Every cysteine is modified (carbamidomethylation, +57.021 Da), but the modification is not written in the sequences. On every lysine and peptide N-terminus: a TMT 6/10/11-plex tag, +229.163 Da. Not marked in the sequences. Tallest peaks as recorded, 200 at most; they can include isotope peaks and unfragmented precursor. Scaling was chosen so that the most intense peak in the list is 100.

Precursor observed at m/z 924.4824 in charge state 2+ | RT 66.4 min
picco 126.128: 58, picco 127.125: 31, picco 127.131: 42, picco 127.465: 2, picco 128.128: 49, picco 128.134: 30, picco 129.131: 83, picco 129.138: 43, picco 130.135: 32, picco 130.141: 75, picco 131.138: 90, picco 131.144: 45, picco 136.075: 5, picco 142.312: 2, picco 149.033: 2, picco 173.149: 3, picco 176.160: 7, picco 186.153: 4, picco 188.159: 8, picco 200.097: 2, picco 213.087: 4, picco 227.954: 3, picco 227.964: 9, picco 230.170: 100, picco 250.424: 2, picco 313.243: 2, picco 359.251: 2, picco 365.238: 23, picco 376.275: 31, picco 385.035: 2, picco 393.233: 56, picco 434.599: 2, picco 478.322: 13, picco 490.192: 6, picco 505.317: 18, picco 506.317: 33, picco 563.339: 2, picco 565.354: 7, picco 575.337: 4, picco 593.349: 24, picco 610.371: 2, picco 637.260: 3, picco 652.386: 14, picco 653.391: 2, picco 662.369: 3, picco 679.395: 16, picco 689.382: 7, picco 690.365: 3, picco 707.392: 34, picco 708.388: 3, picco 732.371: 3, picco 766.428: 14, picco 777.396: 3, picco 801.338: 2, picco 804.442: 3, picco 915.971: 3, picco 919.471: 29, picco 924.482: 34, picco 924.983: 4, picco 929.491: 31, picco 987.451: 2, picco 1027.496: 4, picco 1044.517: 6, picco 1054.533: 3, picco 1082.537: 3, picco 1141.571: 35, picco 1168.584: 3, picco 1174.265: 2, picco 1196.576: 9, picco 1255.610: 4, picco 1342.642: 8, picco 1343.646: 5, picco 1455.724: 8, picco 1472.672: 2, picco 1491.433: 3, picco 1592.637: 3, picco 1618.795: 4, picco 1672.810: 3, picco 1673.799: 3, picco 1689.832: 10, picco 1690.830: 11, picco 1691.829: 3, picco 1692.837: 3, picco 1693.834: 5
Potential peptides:
* YLSNPDYNFEK 99%
PTMs: only the fixed ones | Molecular formula: C80[13C]8H128N16[15N]2O25 | Monoisotopic mass: 1846.9507 Da | Matched intensity: 91% | Backbone bonds with an ion: 10 of 10 | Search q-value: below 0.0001 | Species: Drosophila melanogaster | Residues the ladder does not order: none
Labelled peaks: tag ion 230.170; reporter 131.138; reporter 129.131; reporter 130.141; reporter 126.128; b1 393.233; reporter 128.128; reporter 131.144; reporter 129.138; reporter 127.131; y7 1141.571; b4 707.392; precursor++ 924.482; b2 506.317; reporter 130.135; reporter 127.125; y1 376.275; y5 929.491; reporter 128.134; b6 919.471; b3 593.349; a1 365.238; y2 505.317; a4 679.395; y3 652.386; y4 766.428; a2 478.322; b8 1196.576; y9 1342.642; y10 1455.724; b4-H2O 689.382; a3 565.354; int NPDY 490.192; y6 1044.517; y9 isotope 1343.646; imm. Y 136.075; y8 1255.610; precursor++ isotope 924.983; b3-H2O 575.337; int PD 213.087; y6-NH3 1027.496; precursor-NH3++ 915.971; b7 1082.537; a7 1054.533; b5 804.442; int PDYNF 637.260; b4-NH3 690.365; a8 1168.584; y1-NH3 359.251; y3 isotope 653.391

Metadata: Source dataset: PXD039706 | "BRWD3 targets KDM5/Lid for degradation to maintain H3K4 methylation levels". Sample from Drosophila melanogaster. Experimental condition: material: embryos; time: 18-24 h after egg laying; extract: anti-HA immunoprecipitation; mixed conditions: BRWD3-HA IP and Oregon-R control IP, 3 replicates each. Enzyme used for proteolysis: trypsin. MS instrument: Orbitrap Fusion | fragmentation: HCD.